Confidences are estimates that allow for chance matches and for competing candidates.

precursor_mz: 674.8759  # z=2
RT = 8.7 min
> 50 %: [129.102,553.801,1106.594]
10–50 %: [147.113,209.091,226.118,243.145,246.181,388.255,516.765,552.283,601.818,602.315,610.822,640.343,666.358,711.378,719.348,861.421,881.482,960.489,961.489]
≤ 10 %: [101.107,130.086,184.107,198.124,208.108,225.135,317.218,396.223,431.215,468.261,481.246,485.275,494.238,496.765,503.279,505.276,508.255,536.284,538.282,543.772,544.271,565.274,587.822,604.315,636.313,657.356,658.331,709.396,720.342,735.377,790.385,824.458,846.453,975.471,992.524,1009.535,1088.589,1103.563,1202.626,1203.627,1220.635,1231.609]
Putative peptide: KNPQGLAHDAAVK
Estimated confidence: 90%
PTMs: none; Elemental formula: C58H97N19O18; Theoretical neutral mass: 1347.7259 Da; Intensity explained: 83%; Cleavages seen: 12 of 12; Source protein: Uncharacterized protein (Amuc_1473, B2UL22); Residues: 107-119; Taxon: Akkermansia muciniphila; Measured neutral mass: 1347.737 Da; Stretches of unproven order: none
Peak labels: a1 = 101.107; y1-H2O = 129.102; y1-NH3 = 130.086; y1 = 147.113; b2-H2O = 225.135; b2-NH3 = 226.118; b2 = 243.145; y2 = 246.181; y3 = 317.218; y4 = 388.255; internal-PQGL = 396.223; b4 = 468.261; b9 2+ = 481.246; y5-H2O = 485.275; y10-NH3 2+ = 496.765; y5 = 503.279; y10 2+ = 505.276; b5-NH3 = 508.255; b10 2+ = 516.765; b11-NH3 2+ = 543.772; b11-NH3 2+ isotope = 544.271; b11 2+ = 552.283; y11 2+ = 553.801; b12 2+ = 601.818; y12-NH3 2+ = 602.315; internal-PQGLAH = 604.315; y12 2+ = 610.822; y6 = 640.343; prec-NH3 2+ = 666.358; b7 = 709.396; y7 = 711.378; y8 = 824.458; b8 = 846.453; y9 = 881.482; b9 = 961.489; y10-NH3 = 992.524; y10 = 1009.535; y11-H2O = 1088.589; b11 = 1103.563; y11 = 1106.594; b12 = 1202.626; b12 isotope = 1203.627; y12 = 1220.635

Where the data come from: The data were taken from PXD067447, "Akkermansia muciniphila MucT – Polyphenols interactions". The sample derives from Akkermansia muciniphila ATCC BAA-835. Experimental condition: strain: MucT (ATCC BAA-835); material: cells; medium: basal medium; treatment: vehicle control; time: 12 h. The enzyme used for digestion was trypsin. MS/MS on Orbitrap Exploris 480, fragmentation by HCD.